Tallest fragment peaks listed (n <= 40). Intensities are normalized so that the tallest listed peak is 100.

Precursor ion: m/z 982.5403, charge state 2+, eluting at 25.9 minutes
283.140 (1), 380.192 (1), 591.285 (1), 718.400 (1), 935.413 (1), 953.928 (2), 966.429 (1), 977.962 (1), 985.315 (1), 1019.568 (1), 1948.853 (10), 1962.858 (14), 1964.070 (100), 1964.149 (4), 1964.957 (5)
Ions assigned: precursor = 1964.070
Peptide matches: {"KIVIEHLDADPEKVTEK": "60%"}
Observed mass: 1963.066 Da

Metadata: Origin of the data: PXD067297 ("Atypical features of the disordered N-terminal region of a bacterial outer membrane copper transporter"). Taxon: Caulobacter vibrioides NA1000. Experimental condition: strain: NA1000; medium: PYE. Proteins were cut into peptides with trypsin. For these measurements the instrument was timsTOF Pro.